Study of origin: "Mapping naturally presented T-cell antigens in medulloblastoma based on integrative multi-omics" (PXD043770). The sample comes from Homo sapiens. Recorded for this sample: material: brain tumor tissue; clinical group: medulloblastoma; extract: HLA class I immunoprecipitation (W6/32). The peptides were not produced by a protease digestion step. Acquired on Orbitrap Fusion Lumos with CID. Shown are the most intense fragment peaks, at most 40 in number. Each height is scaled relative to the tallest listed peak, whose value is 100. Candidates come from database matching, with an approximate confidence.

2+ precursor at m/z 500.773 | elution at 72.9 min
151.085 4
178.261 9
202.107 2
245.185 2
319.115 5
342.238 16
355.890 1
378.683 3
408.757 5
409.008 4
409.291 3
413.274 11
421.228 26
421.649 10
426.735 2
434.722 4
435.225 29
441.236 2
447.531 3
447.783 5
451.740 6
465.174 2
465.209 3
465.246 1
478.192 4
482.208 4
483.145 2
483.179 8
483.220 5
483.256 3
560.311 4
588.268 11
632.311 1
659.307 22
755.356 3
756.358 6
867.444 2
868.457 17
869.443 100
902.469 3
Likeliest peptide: TPEIM[+15.9949]APIL
Probability correct: 99%
Intensity explained: 49%
Source protein: Proteasomal ubiquitin receptor ADRM1 (ADRM1, Q16186)
Location: 293-301
Measured neutral mass: 999.531 Da
Order not fixed by the main ion series: T1-I4
Peak annotations: 245.185 (y2), 342.238 (y3), 413.274 (y4), 441.236 (b4), 560.311 (y5), 588.268 (b5), 659.307 (b6), 756.358 (b7), 869.443 (b8)